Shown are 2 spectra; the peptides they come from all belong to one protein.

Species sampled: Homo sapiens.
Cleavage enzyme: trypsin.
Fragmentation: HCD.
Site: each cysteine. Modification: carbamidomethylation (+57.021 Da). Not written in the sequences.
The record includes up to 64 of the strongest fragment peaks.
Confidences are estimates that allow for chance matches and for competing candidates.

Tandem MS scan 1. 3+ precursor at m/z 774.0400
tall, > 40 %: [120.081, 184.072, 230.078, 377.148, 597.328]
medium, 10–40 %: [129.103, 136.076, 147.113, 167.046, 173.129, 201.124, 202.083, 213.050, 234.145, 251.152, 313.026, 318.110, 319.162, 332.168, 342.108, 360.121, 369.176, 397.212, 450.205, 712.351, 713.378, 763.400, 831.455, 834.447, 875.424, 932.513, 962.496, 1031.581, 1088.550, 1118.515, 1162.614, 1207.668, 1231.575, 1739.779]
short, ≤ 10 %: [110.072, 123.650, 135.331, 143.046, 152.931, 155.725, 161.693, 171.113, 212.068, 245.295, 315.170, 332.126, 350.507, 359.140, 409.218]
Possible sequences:
1. NDFAFMLHLIDQYDSLYSK | secure, 99%
Peak identities: imm. H at 110.072, imm. F at 120.081, y1-H2O at 129.103, imm. Y at 136.076, y1 at 147.113, int. SL-CO at 173.129, int. SL at 201.124, a2 at 202.083, b2-H2O at 212.068, b2-NH3 at 213.050, b2 at 230.078, y2 at 234.145, int. LH at 251.152, b3-H2O at 359.140, b3-NH3 at 360.121, b3 at 377.148, y3 at 397.212, y5 at 597.328, y6 at 712.351, y7 at 875.424, y9 at 1118.515, y10 at 1231.575

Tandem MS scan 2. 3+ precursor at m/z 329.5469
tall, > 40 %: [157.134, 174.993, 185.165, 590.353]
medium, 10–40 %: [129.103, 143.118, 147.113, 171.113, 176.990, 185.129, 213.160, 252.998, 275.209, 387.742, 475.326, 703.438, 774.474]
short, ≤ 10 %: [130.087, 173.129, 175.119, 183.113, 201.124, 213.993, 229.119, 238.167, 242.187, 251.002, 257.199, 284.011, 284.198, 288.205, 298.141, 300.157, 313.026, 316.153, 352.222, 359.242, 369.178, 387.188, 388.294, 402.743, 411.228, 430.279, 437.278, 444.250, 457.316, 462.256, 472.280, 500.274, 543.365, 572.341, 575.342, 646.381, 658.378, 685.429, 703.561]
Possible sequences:
1. LVALN[Deamidated]SLKK | secure, 99%
Peak identities: y1-H2O at 129.103, y1-NH3 at 130.087, int. VA-CO at 143.118, y1 at 147.113, int. AL-CO at 157.134, int. VA at 171.113, int. SL-CO at 173.129, int. SL-H2O at 183.113, int. AL at 185.129, a2 at 185.165, int. SL at 201.124, b2 at 213.160, int. LN[Deamidated] at 229.119, y4++ at 238.167, int. LK at 242.187, y2-H2O at 257.199, y2 at 275.209, b3 at 284.198, int. LN[Deamidated]S-H2O at 298.141, int. ALN[Deamidated] at 300.157, int. LN[Deamidated]S at 316.153, y6++ at 352.222, int. ALN[Deamidated]S at 387.188, y7++ at 387.742, y3 at 388.294, y8++ at 437.278, int. N[Deamidated]SLK at 444.250, y4-H2O at 457.316, y4 at 475.326, y5-H2O at 572.341, y5 at 590.353, y6-H2O at 685.429, y6 at 703.438, y7 at 774.474

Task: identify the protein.
Volume-regulated anion channel subunit LRRC8E (LRRC8E, Q6NSJ5).

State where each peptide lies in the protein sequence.
NDFAFMLHLIDQYDSLYSK (361-379), LVALNSLKK (572-580).

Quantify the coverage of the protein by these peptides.
Covered residues: 28/796 (4%).